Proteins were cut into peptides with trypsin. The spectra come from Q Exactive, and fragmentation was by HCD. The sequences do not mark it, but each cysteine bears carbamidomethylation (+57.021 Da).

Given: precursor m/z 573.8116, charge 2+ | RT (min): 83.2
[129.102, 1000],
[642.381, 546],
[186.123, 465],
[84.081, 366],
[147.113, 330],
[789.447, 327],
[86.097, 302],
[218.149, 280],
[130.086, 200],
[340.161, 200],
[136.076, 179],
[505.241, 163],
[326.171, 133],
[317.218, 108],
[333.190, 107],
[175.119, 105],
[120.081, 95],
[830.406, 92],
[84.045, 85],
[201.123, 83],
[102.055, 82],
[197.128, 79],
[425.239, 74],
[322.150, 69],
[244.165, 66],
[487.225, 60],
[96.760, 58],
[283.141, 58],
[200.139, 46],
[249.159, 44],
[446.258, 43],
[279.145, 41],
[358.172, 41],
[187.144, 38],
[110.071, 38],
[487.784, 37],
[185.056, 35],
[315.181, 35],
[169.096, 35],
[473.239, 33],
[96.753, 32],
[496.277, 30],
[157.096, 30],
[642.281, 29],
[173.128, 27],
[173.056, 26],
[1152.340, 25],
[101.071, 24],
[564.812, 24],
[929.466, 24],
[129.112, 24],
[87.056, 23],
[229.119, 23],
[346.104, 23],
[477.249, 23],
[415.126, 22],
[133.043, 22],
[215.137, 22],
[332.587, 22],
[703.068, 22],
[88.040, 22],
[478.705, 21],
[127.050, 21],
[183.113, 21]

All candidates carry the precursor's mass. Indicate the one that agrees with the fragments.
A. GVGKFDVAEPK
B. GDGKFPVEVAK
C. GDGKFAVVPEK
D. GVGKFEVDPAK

Option B: GDGKFPVEVAK. Series b and y, matched ions: 3 for A, 12 for B, 7 for C and 4 for D.

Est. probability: 99%
Fragment matches:
- y1-H2O, 129.10
- y6, 642.38
- imm(K-NH3), 84.08
- y1, 147.11
- y7, 789.45
- y2, 218.15
- y1-NH3, 130.09
- b4-H2O, 340.16
- b5, 505.24
- internal PVE, 326.17
- y3, 317.22
- internal GKF, 333.19
- imm(F), 120.08
- b8, 830.41
- imm(E-H2O), 84.05
- y2-NH3, 201.12
- imm(E), 102.06
- internal PVEV, 425.24
- b5-H2O, 487.23
- y2-H2O, 200.14
- y4, 446.26
- b4, 358.17
- y9^2+, 487.78
- internal FPVE, 473.24
- internal PVEVA, 496.28
- b2, 173.06
- p-H2O^2+, 564.81
- b9, 929.47
- imm(D), 88.04